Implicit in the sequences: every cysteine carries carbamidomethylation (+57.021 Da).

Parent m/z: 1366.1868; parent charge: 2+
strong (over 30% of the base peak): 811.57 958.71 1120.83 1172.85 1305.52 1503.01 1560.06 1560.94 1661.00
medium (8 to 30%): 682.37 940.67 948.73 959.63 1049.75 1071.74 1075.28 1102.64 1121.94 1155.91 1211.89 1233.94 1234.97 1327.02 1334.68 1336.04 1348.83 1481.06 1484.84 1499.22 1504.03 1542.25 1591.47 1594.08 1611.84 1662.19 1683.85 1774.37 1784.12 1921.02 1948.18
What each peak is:
y10	948.73
y11 +T	1049.75
y12 +A	1120.83
y13 +I	1233.94
y16 +PTA	1503.01
y17 +G	1560.06
y18 +T	1661.00
y19 +L	1774.37
y20 +F	1921.02
b7	682.37
b8 +E	811.57
b9 +F	958.71
b10 +L	1071.74
b11 +T	1172.85
b13 +GP	1327.02
b15 +TA	1499.22
b16 +I	1611.84
b18 +AT	1784.12
y12-H2O	1102.64
b9-H2O	940.67
b12-H2O	1211.89
b15-H2O	1481.06
b16-H2O	1594.08
b9+i	959.63
y12+i	1121.94
y16+i	1504.03
y17+i	1560.94
y18+i	1662.19
Rank 1: [Delta:H(2)C(2)]-AGIEGLDEFLTGPTAIATSSEDAVAAAK, unlikely
Precursor neutral mass: 2730.359 Da

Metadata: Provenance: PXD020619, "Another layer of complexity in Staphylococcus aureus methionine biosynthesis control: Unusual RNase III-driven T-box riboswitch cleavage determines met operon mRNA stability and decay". The sample was obtained from Staphylococcus aureus subsp. aureus str. Newman. Recorded for this sample: strain: Newman; material: cells; medium: chemically defined medium without methionine; treatment: methionine addition after methionine deprivation; dose: 10 mM methionine; time: 60 min after methionine addition; method: Orbitrap Elite, label-free. The proteins had been digested by trypsin. Ions fragmented via CID. Fragment tolerance: 0.5 m/z.